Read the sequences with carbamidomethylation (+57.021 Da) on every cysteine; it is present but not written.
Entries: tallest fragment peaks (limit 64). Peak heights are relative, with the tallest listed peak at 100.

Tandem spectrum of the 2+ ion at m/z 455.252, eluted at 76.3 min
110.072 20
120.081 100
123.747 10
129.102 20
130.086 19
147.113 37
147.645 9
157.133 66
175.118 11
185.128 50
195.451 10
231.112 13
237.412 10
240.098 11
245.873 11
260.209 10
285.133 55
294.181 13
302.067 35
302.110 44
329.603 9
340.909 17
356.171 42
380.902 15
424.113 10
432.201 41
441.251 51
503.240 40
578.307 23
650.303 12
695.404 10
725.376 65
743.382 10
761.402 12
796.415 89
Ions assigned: 110.072 -> imm. H; 120.081 -> imm. F; 129.102 -> y1-H2O; 130.086 -> y1-NH3; 147.113 -> y1; 157.133 -> a2; 185.128 -> b2; 285.133 -> int. FH; 294.181 -> y2; 356.171 -> int. AFH; 432.201 -> int. FHF; 441.251 -> y3; 503.240 -> int. AFHF; 578.307 -> y4; 725.376 -> y5; 796.415 -> y6
Ranking:
1) IAFHFFK 0.99
Explained intensity: 73%; Backbone bonds with an ion: 6 of 6; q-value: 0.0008

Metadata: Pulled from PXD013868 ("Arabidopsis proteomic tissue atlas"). organism=Arabidopsis thaliana. Recorded for this sample: strain: Columbia-0; genotype: wild type. Cleaved with trypsin. MS instrument: Q Exactive HF | fragmentation: HCD.